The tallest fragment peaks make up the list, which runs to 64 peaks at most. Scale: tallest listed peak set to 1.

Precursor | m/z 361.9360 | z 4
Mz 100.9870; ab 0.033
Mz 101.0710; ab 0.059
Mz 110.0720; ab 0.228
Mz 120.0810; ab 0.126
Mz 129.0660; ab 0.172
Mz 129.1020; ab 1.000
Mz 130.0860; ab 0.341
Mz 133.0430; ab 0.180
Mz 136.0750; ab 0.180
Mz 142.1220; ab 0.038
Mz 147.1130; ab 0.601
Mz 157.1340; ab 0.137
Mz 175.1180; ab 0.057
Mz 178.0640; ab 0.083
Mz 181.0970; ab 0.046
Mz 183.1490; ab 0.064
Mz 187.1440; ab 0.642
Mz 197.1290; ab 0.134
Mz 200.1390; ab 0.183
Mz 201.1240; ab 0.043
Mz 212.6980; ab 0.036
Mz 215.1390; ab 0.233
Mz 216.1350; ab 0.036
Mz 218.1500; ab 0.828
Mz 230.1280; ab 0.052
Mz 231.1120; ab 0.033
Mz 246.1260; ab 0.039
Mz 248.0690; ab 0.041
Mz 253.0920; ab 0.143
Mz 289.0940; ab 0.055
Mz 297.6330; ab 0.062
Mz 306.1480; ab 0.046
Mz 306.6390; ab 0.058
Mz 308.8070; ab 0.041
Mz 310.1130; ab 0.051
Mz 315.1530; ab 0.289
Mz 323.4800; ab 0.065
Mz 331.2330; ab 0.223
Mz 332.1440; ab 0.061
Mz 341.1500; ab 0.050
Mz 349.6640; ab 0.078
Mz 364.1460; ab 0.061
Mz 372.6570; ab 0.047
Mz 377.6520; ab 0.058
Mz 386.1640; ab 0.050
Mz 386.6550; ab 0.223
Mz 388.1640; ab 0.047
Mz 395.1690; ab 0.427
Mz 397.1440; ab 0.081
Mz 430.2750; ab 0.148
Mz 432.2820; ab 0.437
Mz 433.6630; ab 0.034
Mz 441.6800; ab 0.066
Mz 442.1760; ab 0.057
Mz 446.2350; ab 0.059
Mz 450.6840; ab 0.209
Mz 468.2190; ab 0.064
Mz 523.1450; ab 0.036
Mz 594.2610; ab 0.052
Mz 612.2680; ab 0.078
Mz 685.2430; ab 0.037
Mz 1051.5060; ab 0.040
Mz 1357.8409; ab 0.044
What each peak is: 147.1130 y1 | 218.1500 y2 | 331.2330 y3 | 432.2820 y4 | 216.1350 b2 | 468.2190 b4 | 612.2680 b6 | 306.6390 b6(2+) | 386.6550 b7(2+) | 450.6840 b8(2+) | 129.1020 y1-18 | 130.0860 y1-17 | 200.1390 y2-18 | 201.1240 y2-17 | 594.2610 b6-18 | 297.6330 b6-18(2+) | 377.6520 b7-18(2+) | 441.6800 b8-18(2+) | 442.1760 b8-17(2+) | 310.1130 int DHG | 397.1440 int DHGS | 101.0710 immonium Q | 110.0720 immonium H | 133.0430 immonium C(cam)
ID: SKDHGSC(cam)QITIAK
Chance of being right: 0.99
Not ruled out: none found
Theoretical neutral mass: 1443.7140 Da
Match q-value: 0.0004
From protein: Small ribosomal subunit protein eS21 (crp-7, O93798)
Observed mass: 1443.715 Da
Residues whose order the peaks leave open: S1-K2, D3-H4, G5-S6

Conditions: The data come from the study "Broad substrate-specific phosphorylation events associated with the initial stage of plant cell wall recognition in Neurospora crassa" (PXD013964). The analysed material came from Neurospora crassa. Conditions of this sample: strain: FGSC 2489; genotype: wild type; medium: Vogel's salts, pre-grown on 2% sucrose; treatment: glucomannodextrins; dose: 2 mM; time: 2 minute. Proteins were proteolysed with trypsin. For these measurements the instrument was Q Exactive.